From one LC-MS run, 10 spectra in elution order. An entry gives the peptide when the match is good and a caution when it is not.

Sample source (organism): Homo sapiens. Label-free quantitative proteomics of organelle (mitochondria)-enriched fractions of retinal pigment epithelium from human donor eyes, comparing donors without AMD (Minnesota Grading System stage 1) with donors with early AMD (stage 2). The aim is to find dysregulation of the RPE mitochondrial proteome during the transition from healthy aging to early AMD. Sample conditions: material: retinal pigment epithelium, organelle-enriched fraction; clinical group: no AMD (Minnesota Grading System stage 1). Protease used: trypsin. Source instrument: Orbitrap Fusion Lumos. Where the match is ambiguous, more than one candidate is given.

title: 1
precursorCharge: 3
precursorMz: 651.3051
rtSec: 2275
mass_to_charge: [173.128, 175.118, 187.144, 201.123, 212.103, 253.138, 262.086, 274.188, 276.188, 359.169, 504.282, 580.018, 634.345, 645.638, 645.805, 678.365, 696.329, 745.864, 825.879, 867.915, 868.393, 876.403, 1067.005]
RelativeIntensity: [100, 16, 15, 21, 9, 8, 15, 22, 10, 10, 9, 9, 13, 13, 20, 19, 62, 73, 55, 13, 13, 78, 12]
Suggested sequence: SLTC(cam)VTSSHWDRPYSR
Confidence: good, 90%
Bond coverage: 7 of 15; Taxon: Homo sapiens; Peptide ends: one end was not made by the enzyme; Order taken from the database: S1-L2, S7-D11, R12-S15
Ions assigned: [(173.128, "a2+"), (175.118, "y1+"), (201.123, "b2+"), (262.086, "int(TC(cam))"), (645.638, "precursor-NH3+++"), (645.805, "y10++"), (678.365, "y5+"), (696.329, "y11++"), (745.864, "y12++"), (825.879, "y13++"), (876.403, "y14++")]

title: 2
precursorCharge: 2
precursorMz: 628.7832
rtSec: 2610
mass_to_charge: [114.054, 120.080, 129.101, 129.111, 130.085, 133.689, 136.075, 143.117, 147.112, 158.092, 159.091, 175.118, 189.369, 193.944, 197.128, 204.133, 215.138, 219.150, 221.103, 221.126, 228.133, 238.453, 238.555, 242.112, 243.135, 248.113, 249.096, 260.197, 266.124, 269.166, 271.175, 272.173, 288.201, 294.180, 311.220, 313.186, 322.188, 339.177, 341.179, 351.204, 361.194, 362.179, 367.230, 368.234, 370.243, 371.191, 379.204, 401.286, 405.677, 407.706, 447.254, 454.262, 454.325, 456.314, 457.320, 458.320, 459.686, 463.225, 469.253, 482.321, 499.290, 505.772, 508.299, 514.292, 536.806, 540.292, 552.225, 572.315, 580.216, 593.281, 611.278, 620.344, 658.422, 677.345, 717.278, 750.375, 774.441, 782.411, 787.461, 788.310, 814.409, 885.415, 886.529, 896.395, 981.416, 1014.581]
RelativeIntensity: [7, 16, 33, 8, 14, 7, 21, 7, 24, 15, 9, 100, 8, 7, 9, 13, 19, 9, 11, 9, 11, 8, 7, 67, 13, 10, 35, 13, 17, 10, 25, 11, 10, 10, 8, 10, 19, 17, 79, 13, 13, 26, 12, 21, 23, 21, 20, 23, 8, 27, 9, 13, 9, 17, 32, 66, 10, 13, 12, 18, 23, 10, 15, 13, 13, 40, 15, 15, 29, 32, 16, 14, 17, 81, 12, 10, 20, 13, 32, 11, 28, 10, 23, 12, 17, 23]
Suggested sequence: C(pyrocam)AVEHHAFFR
Confidence: fair, 70%
Ions assigned: [(120.080, "imm. F"), (158.092, "y1-NH3+"), (175.118, "y1+"), (322.188, "y2+"), (339.177, "y5++"), (407.706, "y6++"), (463.225, "y7-H2O++"), (469.253, "y3+"), (540.292, "y4+"), (552.225, "a5+"), (580.216, "b5+"), (677.345, "y5+"), (717.278, "b6+"), (788.310, "b7+"), (814.409, "y6+")]

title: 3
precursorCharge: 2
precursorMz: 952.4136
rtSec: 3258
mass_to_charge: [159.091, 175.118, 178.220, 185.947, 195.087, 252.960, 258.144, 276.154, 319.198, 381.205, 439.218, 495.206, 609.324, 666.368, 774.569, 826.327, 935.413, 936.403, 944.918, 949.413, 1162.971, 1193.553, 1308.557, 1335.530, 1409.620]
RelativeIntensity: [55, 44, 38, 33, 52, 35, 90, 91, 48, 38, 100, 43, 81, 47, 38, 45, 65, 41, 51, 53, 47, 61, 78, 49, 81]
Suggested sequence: WNGHTDMID(-h2o)QDGLYEK
Confidence: speculative, 20%
Other contenders: WNGHTDMIDQD(-h2o)GLYEK - speculative, 20%
The fragments leave the site open.
Ions assigned for the leading candidate: [(159.091, "imm. W"), (195.087, "int(GH)"), (258.144, "y2-H2O+"), (276.154, "y2+"), (439.218, "y3+"), (495.206, "b4+"), (609.324, "y5+"), (949.413, "y8+"), (1193.553, "y10+"), (1308.557, "y11+"), (1335.530, "b12-NH3+"), (1409.620, "y12+")]

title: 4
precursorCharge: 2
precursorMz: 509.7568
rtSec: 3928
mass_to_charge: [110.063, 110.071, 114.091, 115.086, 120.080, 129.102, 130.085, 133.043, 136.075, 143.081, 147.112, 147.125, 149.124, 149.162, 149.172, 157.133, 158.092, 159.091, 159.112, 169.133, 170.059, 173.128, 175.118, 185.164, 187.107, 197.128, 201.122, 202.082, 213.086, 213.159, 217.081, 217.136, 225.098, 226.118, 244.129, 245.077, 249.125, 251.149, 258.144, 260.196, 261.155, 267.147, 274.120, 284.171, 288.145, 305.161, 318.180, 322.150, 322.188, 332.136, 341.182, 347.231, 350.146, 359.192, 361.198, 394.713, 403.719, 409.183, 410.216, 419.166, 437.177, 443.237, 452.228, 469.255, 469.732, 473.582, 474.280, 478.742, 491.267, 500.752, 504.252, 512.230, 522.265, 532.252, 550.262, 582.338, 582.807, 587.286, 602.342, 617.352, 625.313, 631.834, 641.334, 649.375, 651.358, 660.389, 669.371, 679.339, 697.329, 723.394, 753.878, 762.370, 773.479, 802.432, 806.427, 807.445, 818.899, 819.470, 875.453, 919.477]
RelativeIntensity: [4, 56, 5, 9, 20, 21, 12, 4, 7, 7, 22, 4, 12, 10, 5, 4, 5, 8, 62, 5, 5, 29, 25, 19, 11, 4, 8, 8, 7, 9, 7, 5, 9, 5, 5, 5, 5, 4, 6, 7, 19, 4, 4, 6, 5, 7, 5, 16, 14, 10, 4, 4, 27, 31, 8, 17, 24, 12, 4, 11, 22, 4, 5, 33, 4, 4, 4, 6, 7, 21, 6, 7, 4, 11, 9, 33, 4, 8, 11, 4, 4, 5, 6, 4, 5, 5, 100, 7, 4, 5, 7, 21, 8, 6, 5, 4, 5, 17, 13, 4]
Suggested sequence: (pyro)-ETHSLFFR
Confidence: fair, 75%
Ions assigned: [(110.071, "imm. H"), (120.080, "imm. F"), (158.092, "y1-NH3+"), (173.128, "int(SL-CO)"), (175.118, "y1+"), (201.122, "int(SL)"), (213.086, "b2+"), (225.098, "int(HS)"), (305.161, "y2-NH3+"), (322.150, "a3+"), (322.188, "y2+"), (332.136, "b3-H2O+"), (350.146, "b3+"), (394.713, "y6-H2O++"), (403.719, "y6++"), (409.183, "a4+"), (419.166, "b4-H2O+"), (437.177, "b4+"), (452.228, "y3-NH3+"), (469.255, "y3+"), (500.752, "precursor-H2O++"), (522.265, "a5+"), (532.252, "b5-H2O+"), (550.262, "b5+"), (582.338, "y4+"), (651.358, "y5-H2O+"), (669.371, "y5+"), (697.329, "b6+"), (806.427, "y6+")]

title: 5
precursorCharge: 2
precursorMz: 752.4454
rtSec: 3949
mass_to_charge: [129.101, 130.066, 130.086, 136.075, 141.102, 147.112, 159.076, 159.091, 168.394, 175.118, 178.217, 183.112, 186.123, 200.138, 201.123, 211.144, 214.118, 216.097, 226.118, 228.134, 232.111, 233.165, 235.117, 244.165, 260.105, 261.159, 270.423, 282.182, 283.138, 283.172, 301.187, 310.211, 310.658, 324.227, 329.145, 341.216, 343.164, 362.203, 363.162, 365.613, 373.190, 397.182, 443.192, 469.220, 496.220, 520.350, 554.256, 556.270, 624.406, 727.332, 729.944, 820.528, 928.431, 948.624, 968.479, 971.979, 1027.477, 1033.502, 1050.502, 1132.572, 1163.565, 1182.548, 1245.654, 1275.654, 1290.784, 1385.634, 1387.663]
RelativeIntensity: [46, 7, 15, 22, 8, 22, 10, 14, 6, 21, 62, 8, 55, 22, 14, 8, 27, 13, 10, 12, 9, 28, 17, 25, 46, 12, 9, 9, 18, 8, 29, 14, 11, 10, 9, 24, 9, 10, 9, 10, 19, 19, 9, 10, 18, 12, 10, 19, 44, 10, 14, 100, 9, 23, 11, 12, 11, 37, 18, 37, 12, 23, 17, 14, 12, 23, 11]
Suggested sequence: NVS(fo)NLKPVPLIGPK
Confidence: good, 85%
Bond coverage: 9 of 13; Taxon: Homo sapiens; Order taken from the database: N1-V2, P7-V8, P9-I11
Ions assigned: [(129.101, "y1-H2O+"), (130.086, "y1-NH3+"), (147.112, "y1+"), (186.123, "a2+"), (214.118, "b2+"), (244.165, "y2+"), (301.187, "y3+"), (310.211, "int(VPL)"), (324.227, "int(PLI)"), (329.145, "b3+"), (443.192, "b4+"), (520.350, "int(PVPLI)"), (556.270, "b5+"), (624.406, "y6+"), (820.528, "y8+"), (948.624, "y9+"), (1290.784, "y12+")]

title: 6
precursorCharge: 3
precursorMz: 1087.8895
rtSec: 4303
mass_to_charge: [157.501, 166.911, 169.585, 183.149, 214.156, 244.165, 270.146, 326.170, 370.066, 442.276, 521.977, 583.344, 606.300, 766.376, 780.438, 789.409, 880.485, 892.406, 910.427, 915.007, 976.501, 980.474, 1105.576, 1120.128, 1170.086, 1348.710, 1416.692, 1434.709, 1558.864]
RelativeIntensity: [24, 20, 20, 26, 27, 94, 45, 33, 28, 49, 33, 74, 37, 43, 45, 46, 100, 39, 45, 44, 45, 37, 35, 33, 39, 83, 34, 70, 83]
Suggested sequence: TPGPPSAQSSPIDAQPATPLPQKDPAQ(deam)PLEPK
Confidence: tentative, 55%
Ions assigned: [(244.165, "y2+"), (270.146, "int(PAT)"), (326.170, "int(PID)"), (583.344, "y5+"), (880.485, "y8+"), (892.406, "b10-H2O+"), (910.427, "b10+"), (1105.576, "y10-H2O+"), (1348.710, "y12+"), (1416.692, "b15-H2O+"), (1434.709, "b15+"), (1558.864, "y14+")]

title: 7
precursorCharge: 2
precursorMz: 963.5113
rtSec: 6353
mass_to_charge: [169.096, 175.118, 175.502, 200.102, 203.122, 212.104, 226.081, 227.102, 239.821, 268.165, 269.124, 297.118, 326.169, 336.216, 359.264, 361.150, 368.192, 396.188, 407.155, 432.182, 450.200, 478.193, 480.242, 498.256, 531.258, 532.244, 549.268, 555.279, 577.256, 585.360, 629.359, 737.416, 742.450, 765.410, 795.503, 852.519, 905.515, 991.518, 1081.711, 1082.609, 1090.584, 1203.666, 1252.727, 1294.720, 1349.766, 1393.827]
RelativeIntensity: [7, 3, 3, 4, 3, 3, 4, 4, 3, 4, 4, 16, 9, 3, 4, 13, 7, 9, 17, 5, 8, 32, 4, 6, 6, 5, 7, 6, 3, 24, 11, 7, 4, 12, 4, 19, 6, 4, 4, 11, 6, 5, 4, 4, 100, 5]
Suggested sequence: (fo)-YSQAVPAVTEGPIPEVLK
Confidence: fair, 65%
Other contenders: YS(fo)QAVPAVTEGPIPEVLK - speculative, 25%
The fragments leave the site open.
Taxon: Homo sapiens
Ions assigned for the leading candidate: [(169.096, "int(PA)"), (200.102, "int(QA)"), (227.102, "int(PE)"), (268.165, "int(AVP)"), (326.169, "int(PEV)"), (359.264, "y3+"), (407.155, "b3+"), (450.200, "a4+"), (478.193, "b4+"), (498.256, "int(PAVTE)"), (549.268, "a5+"), (555.279, "int(PAVTEG)"), (577.256, "b5+"), (585.360, "y5+"), (795.503, "y7+"), (852.519, "y8+"), (1082.609, "y10+"), (1349.766, "y13+")]

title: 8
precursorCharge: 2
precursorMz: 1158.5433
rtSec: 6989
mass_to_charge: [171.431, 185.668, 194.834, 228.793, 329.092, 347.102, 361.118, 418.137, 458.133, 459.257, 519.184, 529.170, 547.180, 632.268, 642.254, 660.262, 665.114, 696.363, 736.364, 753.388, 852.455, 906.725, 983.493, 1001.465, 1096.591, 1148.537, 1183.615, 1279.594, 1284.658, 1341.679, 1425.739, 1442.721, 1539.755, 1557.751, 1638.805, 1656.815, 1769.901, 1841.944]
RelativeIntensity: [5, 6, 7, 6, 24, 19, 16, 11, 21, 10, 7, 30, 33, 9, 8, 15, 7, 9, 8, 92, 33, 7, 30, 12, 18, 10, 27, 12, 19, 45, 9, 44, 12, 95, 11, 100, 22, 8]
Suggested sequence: EGC(cam)EAIVDTGTSLMVGPVD(-h2o)EVR
Confidence: fair, 75%
Other contenders: EGC(cam)EAIVDTGTSLMVGPVDE(-h2o)VR - speculative, 5%
The fragments leave the site open.
Taxon: Homo sapiens
Ions assigned for the leading candidate: [(329.092, "b3-H2O+"), (347.102, "b3+"), (361.118, "int(C(cam)EA)"), (418.137, "int(GC(cam)EA)"), (458.133, "b4-H2O+"), (519.184, "a5+"), (529.170, "b5-H2O+"), (547.180, "b5+"), (632.268, "a6+"), (642.254, "b6-H2O+"), (660.262, "b6+"), (696.363, "y6+"), (736.364, "y7-NH3+"), (753.388, "y7+"), (852.455, "y8+"), (983.493, "y9+"), (1096.591, "y10+"), (1183.615, "y11+"), (1284.658, "y12+"), (1341.679, "y13+"), (1442.721, "y14+"), (1539.755, "y15-H2O+"), (1557.751, "y15+"), (1638.805, "y16-H2O+"), (1656.815, "y16+"), (1769.901, "y17+")]

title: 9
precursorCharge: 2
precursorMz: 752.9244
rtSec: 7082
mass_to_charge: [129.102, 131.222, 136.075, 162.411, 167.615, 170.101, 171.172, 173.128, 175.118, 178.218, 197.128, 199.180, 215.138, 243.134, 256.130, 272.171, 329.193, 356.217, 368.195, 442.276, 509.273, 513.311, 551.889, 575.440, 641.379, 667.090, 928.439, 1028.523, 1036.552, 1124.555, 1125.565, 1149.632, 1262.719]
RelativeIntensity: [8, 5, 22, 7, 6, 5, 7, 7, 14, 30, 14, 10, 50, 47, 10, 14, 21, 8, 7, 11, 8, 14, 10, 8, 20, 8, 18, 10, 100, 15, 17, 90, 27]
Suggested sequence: ELLLD(-h2o)GGALQALGPR
Confidence: good, 85%
Bond coverage: 8 of 14; Taxon: Homo sapiens; Order taken from the database: E1-L2, D5-Q10
Ions assigned: [(175.118, "y1+"), (215.138, "a2+"), (243.134, "b2+"), (272.171, "y2+"), (329.193, "y3+"), (356.217, "b3+"), (442.276, "y4+"), (513.311, "y5+"), (1036.552, "y11+"), (1149.632, "y12+"), (1262.719, "y13+")]

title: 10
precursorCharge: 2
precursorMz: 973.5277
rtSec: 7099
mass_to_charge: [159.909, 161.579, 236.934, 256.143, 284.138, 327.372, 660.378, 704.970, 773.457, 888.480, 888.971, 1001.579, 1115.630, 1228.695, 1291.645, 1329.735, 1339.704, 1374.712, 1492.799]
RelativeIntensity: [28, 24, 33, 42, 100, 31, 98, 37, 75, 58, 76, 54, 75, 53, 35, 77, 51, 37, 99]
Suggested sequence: AVPWYTINLDLPPYKR
Confidence: firm, 99%
Bond coverage: 8 of 15; Taxon: Homo sapiens; Peptide ends: one end was not made by the enzyme; Order taken from the database: A1-W4, P12-R16
Ions assigned: [(256.143, "int(PW-CO)"), (284.138, "int(PW)"), (660.378, "y5+"), (773.457, "y6+"), (888.480, "y7+"), (1001.579, "y8+"), (1115.630, "y9+"), (1228.695, "y10+"), (1329.735, "y11+"), (1492.799, "y12+")]